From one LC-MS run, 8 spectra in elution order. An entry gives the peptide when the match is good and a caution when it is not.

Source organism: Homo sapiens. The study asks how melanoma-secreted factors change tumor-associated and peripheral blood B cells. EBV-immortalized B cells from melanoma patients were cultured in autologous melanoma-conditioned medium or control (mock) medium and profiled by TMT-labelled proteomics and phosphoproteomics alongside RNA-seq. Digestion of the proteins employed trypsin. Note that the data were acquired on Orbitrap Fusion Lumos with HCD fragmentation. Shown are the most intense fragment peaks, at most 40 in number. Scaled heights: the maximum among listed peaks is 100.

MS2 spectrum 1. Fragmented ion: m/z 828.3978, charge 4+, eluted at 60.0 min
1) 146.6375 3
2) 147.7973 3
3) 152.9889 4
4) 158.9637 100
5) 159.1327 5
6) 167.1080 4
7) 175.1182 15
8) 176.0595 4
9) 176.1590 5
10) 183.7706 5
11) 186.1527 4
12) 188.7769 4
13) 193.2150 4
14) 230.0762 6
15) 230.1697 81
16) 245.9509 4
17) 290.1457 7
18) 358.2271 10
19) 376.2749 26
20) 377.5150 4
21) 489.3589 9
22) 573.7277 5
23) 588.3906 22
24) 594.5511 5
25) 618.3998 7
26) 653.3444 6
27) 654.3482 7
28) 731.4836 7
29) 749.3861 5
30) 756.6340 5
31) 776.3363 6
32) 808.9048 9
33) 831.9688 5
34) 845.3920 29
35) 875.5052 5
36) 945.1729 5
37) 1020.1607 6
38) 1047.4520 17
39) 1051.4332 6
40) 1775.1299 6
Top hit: [TMT6plex]-QNGSNDSDRY[Phospho]SDNEEDSK[TMT6plex]IELK[TMT6plex], 55%; [TMT6plex]-QNGSNDSDRYS[Phospho]DNEEDSK[TMT6plex]IELK[TMT6plex], 35%
Too few site-determining ions to place the modification firmly.
Annotation, taking the likeliest candidate:
1) 146.6375 3 = ?
2) 147.7973 3 = ?
3) 152.9889 4 = ?
4) 158.9637 100 = ?
5) 159.1327 5 = ?
6) 167.1080 4 = ?
7) 175.1182 15 = ?
8) 176.0595 4 = ?
9) 176.1590 5 = ?
10) 183.7706 5 = ?
11) 186.1527 4 = ?
12) 188.7769 4 = ?
13) 193.2150 4 = ?
14) 230.0762 6 = ?
15) 230.1697 81 = cleaved tag
16) 245.9509 4 = ?
17) 290.1457 7 = ?
18) 358.2271 10 = b1
19) 376.2749 26 = y1
20) 377.5150 4 = ?
21) 489.3589 9 = y2
22) 573.7277 5 = ?
23) 588.3906 22 = y6(2+)
24) 594.5511 5 = ?
25) 618.3998 7 = y3
26) 653.3444 6 = ?
27) 654.3482 7 = ?
28) 731.4836 7 = y4
29) 749.3861 5 = ?
30) 756.6340 5 = ?
31) 776.3363 6 = ?
32) 808.9048 9 = ?
33) 831.9688 5 = y10(2+)
34) 845.3920 29 = b6
35) 875.5052 5 = ?
36) 945.1729 5 = ?
37) 1020.1607 6 = ?
38) 1047.4520 17 = b8
39) 1051.4332 6 = ?
40) 1775.1299 6 = ?

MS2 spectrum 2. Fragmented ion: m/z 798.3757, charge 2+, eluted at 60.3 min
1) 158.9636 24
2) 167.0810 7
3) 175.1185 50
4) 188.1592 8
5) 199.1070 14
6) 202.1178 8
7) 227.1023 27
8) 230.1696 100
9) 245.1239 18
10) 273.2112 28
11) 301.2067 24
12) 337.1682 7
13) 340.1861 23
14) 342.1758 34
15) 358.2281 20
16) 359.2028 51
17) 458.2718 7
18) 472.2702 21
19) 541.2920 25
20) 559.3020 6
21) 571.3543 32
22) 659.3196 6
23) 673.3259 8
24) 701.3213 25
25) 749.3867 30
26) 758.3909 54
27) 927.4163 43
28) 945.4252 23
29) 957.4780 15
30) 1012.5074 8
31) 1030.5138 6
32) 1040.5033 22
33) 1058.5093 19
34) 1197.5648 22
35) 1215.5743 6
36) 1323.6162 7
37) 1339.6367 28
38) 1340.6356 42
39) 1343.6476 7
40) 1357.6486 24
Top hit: [TMT6plex]-AGNS[Phospho]C[Carbamidomethyl]PELVPSR, 99%
Annotation:
1) 158.9636 24 = ?
2) 167.0810 7 = ?
3) 175.1185 50 = y1
4) 188.1592 8 = ?
5) 199.1070 14 = int. PE-CO
6) 202.1178 8 = ?
7) 227.1023 27 = int. PE
8) 230.1696 100 = cleaved tag
9) 245.1239 18 = y2-NH3
10) 273.2112 28 = a1
11) 301.2067 24 = b1
12) 337.1682 7 = ?
13) 340.1861 23 = int. PEL
14) 342.1758 34 = y3-NH3
15) 358.2281 20 = b2
16) 359.2028 51 = y3
17) 458.2718 7 = y4
18) 472.2702 21 = b3
19) 541.2920 25 = b4-H3PO4
20) 559.3020 6 = ?
21) 571.3543 32 = y5
22) 659.3196 6 = ?
23) 673.3259 8 = ?
24) 701.3213 25 = b5-H3PO4
25) 749.3867 30 = precursor-H3PO4(2+)
26) 758.3909 54 = ?
27) 927.4163 43 = b7-H3PO4
28) 945.4252 23 = ?
29) 957.4780 15 = y8
30) 1012.5074 8 = ?
31) 1030.5138 6 = ?
32) 1040.5033 22 = b8-H3PO4
33) 1058.5093 19 = ?
34) 1197.5648 22 = y11-H3PO4
35) 1215.5743 6 = ?
36) 1323.6162 7 = ?
37) 1339.6367 28 = ?
38) 1340.6356 42 = ?
39) 1343.6476 7 = ?
40) 1357.6486 24 = ?

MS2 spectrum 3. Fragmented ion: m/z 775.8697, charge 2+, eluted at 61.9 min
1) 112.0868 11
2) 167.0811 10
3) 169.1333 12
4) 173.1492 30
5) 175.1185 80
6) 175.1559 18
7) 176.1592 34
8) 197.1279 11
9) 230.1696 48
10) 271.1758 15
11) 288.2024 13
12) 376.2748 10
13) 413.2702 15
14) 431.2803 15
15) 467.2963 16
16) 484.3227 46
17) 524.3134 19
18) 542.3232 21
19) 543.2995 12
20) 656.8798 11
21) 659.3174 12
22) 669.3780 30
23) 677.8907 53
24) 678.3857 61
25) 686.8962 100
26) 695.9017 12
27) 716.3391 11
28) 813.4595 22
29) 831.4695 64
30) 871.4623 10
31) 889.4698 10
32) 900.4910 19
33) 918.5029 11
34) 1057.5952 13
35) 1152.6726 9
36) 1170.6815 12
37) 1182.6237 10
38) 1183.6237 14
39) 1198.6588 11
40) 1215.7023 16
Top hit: [TMT6plex]-S[Phospho]RSPYS[Phospho]PVLR, 60%; [TMT6plex]-S[Phospho]RS[Phospho]PYSPVLR, 20%; [TMT6plex]-SRS[Phospho]PYS[Phospho]PVLR, 15%
Too few site-determining ions to place the modification firmly.
Annotation, taking the likeliest candidate:
1) 112.0868 11 = imm. R-NH3
2) 167.0811 10 = ?
3) 169.1333 12 = ?
4) 173.1492 30 = ?
5) 175.1185 80 = y1
6) 175.1559 18 = ?
7) 176.1592 34 = ?
8) 197.1279 11 = ?
9) 230.1696 48 = cleaved tag
10) 271.1758 15 = y2-NH3
11) 288.2024 13 = y2
12) 376.2748 10 = ?
13) 413.2702 15 = ?
14) 431.2803 15 = ?
15) 467.2963 16 = y4-NH3
16) 484.3227 46 = y4
17) 524.3134 19 = ?
18) 542.3232 21 = b3-H3PO4
19) 543.2995 12 = ?
20) 656.8798 11 = ?
21) 659.3174 12 = ?
22) 669.3780 30 = ?
23) 677.8907 53 = ?
24) 678.3857 61 = ?
25) 686.8962 100 = ?
26) 695.9017 12 = ?
27) 716.3391 11 = ?
28) 813.4595 22 = y7-H3PO4
29) 831.4695 64 = ?
30) 871.4623 10 = ?
31) 889.4698 10 = ?
32) 900.4910 19 = y8-H3PO4
33) 918.5029 11 = ?
34) 1057.5952 13 = ?
35) 1152.6726 9 = ?
36) 1170.6815 12 = ?
37) 1182.6237 10 = ?
38) 1183.6237 14 = ?
39) 1198.6588 11 = ?
40) 1215.7023 16 = ?

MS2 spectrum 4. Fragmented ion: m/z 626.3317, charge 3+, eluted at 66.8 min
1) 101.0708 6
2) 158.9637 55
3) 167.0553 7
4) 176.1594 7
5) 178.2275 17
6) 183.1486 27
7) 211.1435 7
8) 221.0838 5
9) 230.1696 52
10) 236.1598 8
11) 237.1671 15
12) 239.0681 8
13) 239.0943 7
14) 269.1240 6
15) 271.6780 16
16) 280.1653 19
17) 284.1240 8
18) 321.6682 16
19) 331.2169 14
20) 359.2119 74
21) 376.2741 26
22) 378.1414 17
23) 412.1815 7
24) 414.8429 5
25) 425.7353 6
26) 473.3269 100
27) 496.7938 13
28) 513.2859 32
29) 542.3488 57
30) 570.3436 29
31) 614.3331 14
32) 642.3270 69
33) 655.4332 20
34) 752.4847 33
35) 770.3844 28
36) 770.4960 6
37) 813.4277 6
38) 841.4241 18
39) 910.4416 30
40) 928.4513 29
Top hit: [TMT6plex]-EPGEQASVPLS[Phospho]PK[TMT6plex], 99%
Annotation:
1) 101.0708 6 = imm. Q
2) 158.9637 55 = ?
3) 167.0553 7 = ?
4) 176.1594 7 = ?
5) 178.2275 17 = ?
6) 183.1486 27 = int. PL-CO
7) 211.1435 7 = int. PL
8) 221.0838 5 = ?
9) 230.1696 52 = cleaved tag
10) 236.1598 8 = ?
11) 237.1671 15 = y2(2+)
12) 239.0681 8 = ?
13) 239.0943 7 = ?
14) 269.1240 6 = ?
15) 271.6780 16 = y3-H3PO4(2+)
16) 280.1653 19 = ?
17) 284.1240 8 = int. PGE
18) 321.6682 16 = ?
19) 331.2169 14 = a1
20) 359.2119 74 = b1
21) 376.2741 26 = y1
22) 378.1414 17 = int. PLS[Phospho]
23) 412.1815 7 = int. PGEQ
24) 414.8429 5 = ?
25) 425.7353 6 = y5(2+)
26) 473.3269 100 = y2
27) 496.7938 13 = ?
28) 513.2859 32 = b3
29) 542.3488 57 = y3-H3PO4
30) 570.3436 29 = ?
31) 614.3331 14 = a4
32) 642.3270 69 = b4
33) 655.4332 20 = y4-H3PO4
34) 752.4847 33 = y5-H3PO4
35) 770.3844 28 = b5
36) 770.4960 6 = ?
37) 813.4277 6 = a6
38) 841.4241 18 = b6
39) 910.4416 30 = b7-H2O
40) 928.4513 29 = b7

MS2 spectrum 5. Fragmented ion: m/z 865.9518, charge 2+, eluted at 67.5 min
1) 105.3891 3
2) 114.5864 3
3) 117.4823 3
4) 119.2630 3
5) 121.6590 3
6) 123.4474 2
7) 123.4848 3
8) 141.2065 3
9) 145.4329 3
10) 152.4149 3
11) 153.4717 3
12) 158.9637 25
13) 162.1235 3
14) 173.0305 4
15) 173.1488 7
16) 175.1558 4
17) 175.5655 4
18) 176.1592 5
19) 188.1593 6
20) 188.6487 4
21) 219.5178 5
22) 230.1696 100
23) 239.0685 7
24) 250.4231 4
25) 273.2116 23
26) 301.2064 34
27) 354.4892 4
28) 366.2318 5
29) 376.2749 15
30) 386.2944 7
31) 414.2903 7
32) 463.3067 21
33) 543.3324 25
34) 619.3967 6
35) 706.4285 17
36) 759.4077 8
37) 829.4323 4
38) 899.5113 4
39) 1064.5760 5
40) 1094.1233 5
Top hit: [TMT6plex]-ALETDS[Phospho]VSGVSK[TMT6plex], 95%
Annotation:
1) 105.3891 3 = ?
2) 114.5864 3 = ?
3) 117.4823 3 = ?
4) 119.2630 3 = ?
5) 121.6590 3 = ?
6) 123.4474 2 = ?
7) 123.4848 3 = ?
8) 141.2065 3 = ?
9) 145.4329 3 = ?
10) 152.4149 3 = ?
11) 153.4717 3 = ?
12) 158.9637 25 = ?
13) 162.1235 3 = ?
14) 173.0305 4 = ?
15) 173.1488 7 = ?
16) 175.1558 4 = ?
17) 175.5655 4 = ?
18) 176.1592 5 = ?
19) 188.1593 6 = ?
20) 188.6487 4 = ?
21) 219.5178 5 = ?
22) 230.1696 100 = cleaved tag
23) 239.0685 7 = ?
24) 250.4231 4 = ?
25) 273.2116 23 = a1
26) 301.2064 34 = b1
27) 354.4892 4 = ?
28) 366.2318 5 = ?
29) 376.2749 15 = y1
30) 386.2944 7 = a2
31) 414.2903 7 = b2
32) 463.3067 21 = y2
33) 543.3324 25 = b3
34) 619.3967 6 = y4
35) 706.4285 17 = y5
36) 759.4077 8 = b5
37) 829.4323 4 = ?
38) 899.5113 4 = ?
39) 1064.5760 5 = ?
40) 1094.1233 5 = ?

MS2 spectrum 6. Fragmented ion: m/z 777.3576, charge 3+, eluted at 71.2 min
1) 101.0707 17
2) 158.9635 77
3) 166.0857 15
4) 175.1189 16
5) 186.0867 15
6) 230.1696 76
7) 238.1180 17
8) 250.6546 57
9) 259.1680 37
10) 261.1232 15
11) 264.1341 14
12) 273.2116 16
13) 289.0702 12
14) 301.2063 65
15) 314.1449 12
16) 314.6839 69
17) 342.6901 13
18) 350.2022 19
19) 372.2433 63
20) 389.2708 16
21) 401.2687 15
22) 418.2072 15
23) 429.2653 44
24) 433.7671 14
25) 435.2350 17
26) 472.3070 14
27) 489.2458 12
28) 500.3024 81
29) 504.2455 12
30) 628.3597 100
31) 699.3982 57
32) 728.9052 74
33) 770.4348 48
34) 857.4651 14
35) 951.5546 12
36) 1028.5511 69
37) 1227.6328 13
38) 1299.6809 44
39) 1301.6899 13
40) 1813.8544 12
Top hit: [TMT6plex]-AAQQAASSSGQGQQAQT[Phospho]PTGF, 60%; [TMT6plex]-AAQQAASS[Phospho]SGQGQQAQTPTGF, 15%; [TMT6plex]-AAQQAASSS[Phospho]GQGQQAQTPTGF, 10%; [TMT6plex]-AAQQAASSSGQGQQAQTPT[Phospho]GF, 5%
Too few site-determining ions to place the modification firmly.
Annotation, taking the likeliest candidate:
1) 101.0707 17 = imm. Q
2) 158.9635 77 = ?
3) 166.0857 15 = y1
4) 175.1189 16 = ?
5) 186.0867 15 = ?
6) 230.1696 76 = cleaved tag
7) 238.1180 17 = ?
8) 250.6546 57 = ?
9) 259.1680 37 = ?
10) 261.1232 15 = ?
11) 264.1341 14 = ?
12) 273.2116 16 = a1
13) 289.0702 12 = ?
14) 301.2063 65 = b1
15) 314.1449 12 = int. QGQ
16) 314.6839 69 = ?
17) 342.6901 13 = ?
18) 350.2022 19 = ?
19) 372.2433 63 = b2
20) 389.2708 16 = ?
21) 401.2687 15 = ?
22) 418.2072 15 = ?
23) 429.2653 44 = ?
24) 433.7671 14 = ?
25) 435.2350 17 = ?
26) 472.3070 14 = a3
27) 489.2458 12 = ?
28) 500.3024 81 = b3
29) 504.2455 12 = y5-H3PO4
30) 628.3597 100 = b4
31) 699.3982 57 = b5
32) 728.9052 74 = ?
33) 770.4348 48 = b6
34) 857.4651 14 = b7
35) 951.5546 12 = ?
36) 1028.5511 69 = ?
37) 1227.6328 13 = ?
38) 1299.6809 44 = ?
39) 1301.6899 13 = ?
40) 1813.8544 12 = ?

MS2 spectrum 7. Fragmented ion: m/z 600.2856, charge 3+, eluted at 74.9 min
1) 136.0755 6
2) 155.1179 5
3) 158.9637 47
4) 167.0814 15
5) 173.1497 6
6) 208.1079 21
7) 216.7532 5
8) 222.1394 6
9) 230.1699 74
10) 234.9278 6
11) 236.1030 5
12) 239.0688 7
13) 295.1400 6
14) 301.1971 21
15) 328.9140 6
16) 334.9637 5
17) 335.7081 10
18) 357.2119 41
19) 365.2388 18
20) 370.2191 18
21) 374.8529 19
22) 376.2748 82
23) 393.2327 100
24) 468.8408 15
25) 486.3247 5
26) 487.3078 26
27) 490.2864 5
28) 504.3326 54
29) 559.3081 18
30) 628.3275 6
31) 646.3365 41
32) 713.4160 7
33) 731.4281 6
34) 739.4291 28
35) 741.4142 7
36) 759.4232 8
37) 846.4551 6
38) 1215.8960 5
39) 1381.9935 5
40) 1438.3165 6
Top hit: [TMT6plex]-YPS[Phospho]SISSS[Phospho]PQK[TMT6plex], 55%; [TMT6plex]-YPSS[Phospho]ISSS[Phospho]PQK[TMT6plex], 25%; [TMT6plex]-YPSSIS[Phospho]SS[Phospho]PQK[TMT6plex], 5%; none of these, 15%
Too few site-determining ions to place the modification firmly.
Annotation, taking the likeliest candidate:
1) 136.0755 6 = imm. Y
2) 155.1179 5 = ?
3) 158.9637 47 = ?
4) 167.0814 15 = ?
5) 173.1497 6 = ?
6) 208.1079 21 = ?
7) 216.7532 5 = ?
8) 222.1394 6 = ?
9) 230.1699 74 = cleaved tag
10) 234.9278 6 = ?
11) 236.1030 5 = ?
12) 239.0688 7 = ?
13) 295.1400 6 = ?
14) 301.1971 21 = y3(2+)
15) 328.9140 6 = ?
16) 334.9637 5 = ?
17) 335.7081 10 = y4-H3PO4(2+)
18) 357.2119 41 = ?
19) 365.2388 18 = a1
20) 370.2191 18 = ?
21) 374.8529 19 = ?
22) 376.2748 82 = y1
23) 393.2327 100 = b1
24) 468.8408 15 = ?
25) 486.3247 5 = y2-H2O
26) 487.3078 26 = y2-NH3
27) 490.2864 5 = b2
28) 504.3326 54 = y2
29) 559.3081 18 = b3-H3PO4
30) 628.3275 6 = ?
31) 646.3365 41 = b4-H3PO4
32) 713.4160 7 = ?
33) 731.4281 6 = ?
34) 739.4291 28 = ?
35) 741.4142 7 = ?
36) 759.4232 8 = b5-H3PO4
37) 846.4551 6 = b6-H3PO4
38) 1215.8960 5 = ?
39) 1381.9935 5 = ?
40) 1438.3165 6 = ?

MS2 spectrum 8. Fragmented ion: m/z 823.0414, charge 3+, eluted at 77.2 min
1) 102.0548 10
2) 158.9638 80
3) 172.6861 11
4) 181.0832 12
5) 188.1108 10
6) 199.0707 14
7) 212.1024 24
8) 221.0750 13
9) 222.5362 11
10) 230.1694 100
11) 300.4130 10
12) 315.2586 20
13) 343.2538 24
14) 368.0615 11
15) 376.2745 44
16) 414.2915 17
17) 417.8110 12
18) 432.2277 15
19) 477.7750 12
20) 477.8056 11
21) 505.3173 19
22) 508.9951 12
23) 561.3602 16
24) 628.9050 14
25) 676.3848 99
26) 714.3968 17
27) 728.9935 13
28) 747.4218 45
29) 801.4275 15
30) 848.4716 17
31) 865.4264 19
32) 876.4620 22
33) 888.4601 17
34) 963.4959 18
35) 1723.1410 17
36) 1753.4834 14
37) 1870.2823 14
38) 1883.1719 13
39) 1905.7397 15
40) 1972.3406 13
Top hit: [TMT6plex]-IAFDAESEPNNSSGS[Phospho]M[Oxidation]EK[TMT6plex], 55%; [TMT6plex]-IAFDAESEPNNSS[Phospho]GSM[Oxidation]EK[TMT6plex], 40%
Too few site-determining ions to place the modification firmly.
Annotation, taking the likeliest candidate:
1) 102.0548 10 = imm. E
2) 158.9638 80 = ?
3) 172.6861 11 = ?
4) 181.0832 12 = ?
5) 188.1108 10 = ?
6) 199.0707 14 = ?
7) 212.1024 24 = ?
8) 221.0750 13 = ?
9) 222.5362 11 = ?
10) 230.1694 100 = cleaved tag
11) 300.4130 10 = ?
12) 315.2586 20 = a1
13) 343.2538 24 = b1
14) 368.0615 11 = ?
15) 376.2745 44 = y1
16) 414.2915 17 = b2
17) 417.8110 12 = ?
18) 432.2277 15 = ?
19) 477.7750 12 = ?
20) 477.8056 11 = ?
21) 505.3173 19 = y2
22) 508.9951 12 = ?
23) 561.3602 16 = b3
24) 628.9050 14 = ?
25) 676.3848 99 = b4
26) 714.3968 17 = ?
27) 728.9935 13 = ?
28) 747.4218 45 = b5
29) 801.4275 15 = ?
30) 848.4716 17 = a6
31) 865.4264 19 = y6-H3PO4
32) 876.4620 22 = b6
33) 888.4601 17 = ?
34) 963.4959 18 = b7
35) 1723.1410 17 = ?
36) 1753.4834 14 = ?
37) 1870.2823 14 = ?
38) 1883.1719 13 = ?
39) 1905.7397 15 = ?
40) 1972.3406 13 = ?